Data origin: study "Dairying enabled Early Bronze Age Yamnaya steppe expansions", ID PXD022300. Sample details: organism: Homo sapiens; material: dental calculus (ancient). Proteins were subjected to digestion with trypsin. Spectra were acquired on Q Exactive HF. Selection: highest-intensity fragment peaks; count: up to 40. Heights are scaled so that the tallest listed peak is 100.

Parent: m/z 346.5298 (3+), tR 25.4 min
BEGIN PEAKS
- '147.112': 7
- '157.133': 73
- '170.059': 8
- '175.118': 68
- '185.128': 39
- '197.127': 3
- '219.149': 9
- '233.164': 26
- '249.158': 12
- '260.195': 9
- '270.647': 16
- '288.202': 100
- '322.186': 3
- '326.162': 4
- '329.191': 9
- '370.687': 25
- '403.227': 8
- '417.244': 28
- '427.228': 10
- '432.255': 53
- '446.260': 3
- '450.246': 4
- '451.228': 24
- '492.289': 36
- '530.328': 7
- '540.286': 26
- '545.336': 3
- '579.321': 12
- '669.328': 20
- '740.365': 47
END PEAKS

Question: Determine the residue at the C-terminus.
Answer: Arginine, symbol R.

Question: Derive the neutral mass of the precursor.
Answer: 1036.568 Da; that is (m/z − 1.00728) times 3.

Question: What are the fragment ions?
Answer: 175.118 [y1]; 288.202 [y2]; 403.227 [y3]; 540.286 [y4]; 270.647 [y4²⁺]; 669.328 [y5]; 740.365 [y6]; 370.687 [y6²⁺]; 427.228 [y7²⁺]; 185.128 [b2]; 326.162 [y5-H2O²⁺]; 157.133 [a2]; 451.228 [int LAEH]

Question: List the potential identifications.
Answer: {"LALAEHDIR": "99%"}

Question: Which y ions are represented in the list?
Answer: y1, y2, y3, y4, y5, y6 and y7.

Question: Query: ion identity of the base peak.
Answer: At m/z 288.202 the ion is y2, which denotes the last 2 residues (IR), charge 1+.

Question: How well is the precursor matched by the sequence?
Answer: Compared with the calculated m/z (346.5295), the error amounts to +1.0 ppm.